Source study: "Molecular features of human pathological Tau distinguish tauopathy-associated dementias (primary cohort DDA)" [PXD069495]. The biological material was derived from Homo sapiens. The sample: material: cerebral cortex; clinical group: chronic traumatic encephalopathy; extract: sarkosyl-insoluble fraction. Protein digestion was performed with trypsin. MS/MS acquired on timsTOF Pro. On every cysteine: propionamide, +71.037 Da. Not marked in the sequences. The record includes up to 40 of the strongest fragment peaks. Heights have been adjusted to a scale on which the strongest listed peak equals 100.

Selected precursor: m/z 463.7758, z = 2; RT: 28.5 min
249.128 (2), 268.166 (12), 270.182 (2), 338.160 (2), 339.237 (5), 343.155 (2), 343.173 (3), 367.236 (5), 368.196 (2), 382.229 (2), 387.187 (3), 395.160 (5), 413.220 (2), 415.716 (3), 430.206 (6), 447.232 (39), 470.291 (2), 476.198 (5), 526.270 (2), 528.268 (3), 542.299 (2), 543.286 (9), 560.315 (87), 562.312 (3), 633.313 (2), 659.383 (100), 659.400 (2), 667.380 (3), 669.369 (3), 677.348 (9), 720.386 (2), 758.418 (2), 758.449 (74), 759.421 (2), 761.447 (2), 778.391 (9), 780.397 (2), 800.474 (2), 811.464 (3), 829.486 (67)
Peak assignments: [(659.383, "y_6+"), (560.315, "y_5+"), (758.449, "y_7+"), (829.486, "y_8+"), (447.232, "y_4+"), (268.166, "b_3+"), (543.286, "y_5-NH3+"), (430.206, "y_4-NH3+"), (367.236, "b_4+"), (339.237, "a_4+"), (343.173, "y_3-NH3+"), (270.182, "int(AVV)"), (542.299, "y_5-H2O+")]
Best match: PAVVISQGR 0.99
Modified residues: none | Backbone bonds with an ion: 5 of 8 | Protein: Dihydropyrimidinase-related protein 4 (DPYSL4, O14531) | Residues: 443-451 | Species: Homo sapiens | Measured neutral mass: 925.537 Da | Termini: one end was not made by the enzyme | Residues the ladder does not order: S6-R9